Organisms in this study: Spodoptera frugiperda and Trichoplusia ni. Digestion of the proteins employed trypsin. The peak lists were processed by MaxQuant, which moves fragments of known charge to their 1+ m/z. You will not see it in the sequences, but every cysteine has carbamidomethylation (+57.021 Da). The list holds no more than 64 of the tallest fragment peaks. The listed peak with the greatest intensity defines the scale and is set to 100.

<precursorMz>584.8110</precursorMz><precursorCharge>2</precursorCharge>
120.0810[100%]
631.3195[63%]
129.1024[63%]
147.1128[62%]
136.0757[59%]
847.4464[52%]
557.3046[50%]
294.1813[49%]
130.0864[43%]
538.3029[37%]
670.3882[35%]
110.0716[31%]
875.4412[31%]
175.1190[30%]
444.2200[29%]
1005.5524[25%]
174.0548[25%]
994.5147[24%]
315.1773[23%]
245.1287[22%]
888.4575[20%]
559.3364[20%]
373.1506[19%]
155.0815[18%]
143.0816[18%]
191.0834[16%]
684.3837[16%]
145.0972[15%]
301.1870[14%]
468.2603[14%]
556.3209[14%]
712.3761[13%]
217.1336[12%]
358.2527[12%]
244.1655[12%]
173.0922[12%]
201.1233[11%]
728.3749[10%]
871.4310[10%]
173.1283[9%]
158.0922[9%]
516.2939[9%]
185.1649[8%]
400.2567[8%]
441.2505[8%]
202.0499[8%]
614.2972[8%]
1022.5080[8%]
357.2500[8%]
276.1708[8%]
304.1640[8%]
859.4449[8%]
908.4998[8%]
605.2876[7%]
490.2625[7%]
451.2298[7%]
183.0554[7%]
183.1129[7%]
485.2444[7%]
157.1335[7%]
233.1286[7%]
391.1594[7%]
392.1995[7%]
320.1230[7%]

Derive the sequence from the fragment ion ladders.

The neutral mass of the precursor (m/z 584.8110, 2+) is 1167.607 Da.

y series, C-terminal residue first, counted from water plus a proton (19.018):
y1 147.1128: +128.0950 = K
y2 294.1813: +147.0685 = F
y3 441.2505: +147.0692 = F
y4 538.3029: +97.0524 = P
y 908.4998: +370.1969 = residues not identified by this step
y 1005.5524: +97.0526 = P
What remains between the final y ion and the whole peptide (MH+)? 163.06 = Y

The b-ion series, read from the N-terminus, with a start of 1.007 (one proton):
b 516.2939: +515.2866 = residues not identified by this step
b 631.3195: +115.0256 = D
b 728.3749: +97.0554 = P
b 875.4412: +147.0663 = F
b 1022.5080: +147.0668 = F
Going from the last b ion to the whole peptide (MH+ minus water): 128.10 = K

Given the precursor mass, the b ion at 516.2939 and the y ion at 908.4998 break bonds that are 255.17 apart: perhaps R + V (order unknown)

That gives YP(255.17 Da)DPFFK; these steps do not settle the rest.

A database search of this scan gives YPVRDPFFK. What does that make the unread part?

Gap 255.17 -> VR (255.170)
Peptide mass: 1167.608 Da (calculated).

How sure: near certain
Assigned peaks:
147.1128,y1+
294.1813,y2+
441.2505,y3+
538.3029,y4+
908.4998,y7+
1005.5524,y8+
516.2939,b4+
631.3195,b5+
728.3749,b6+
875.4412,b7+
1022.5080,b8+
129.1024,y1-H2O+
130.0864,y1-NH3+
276.1708,y2-H2O+
614.2972,b5-NH3+
233.1286,a2+
847.4464,a7+
994.5147,a8+
392.1995,int PFF
468.2603,int PVRD
712.3761,int PVRDPF
120.0810,F immonium
136.0757,Y immonium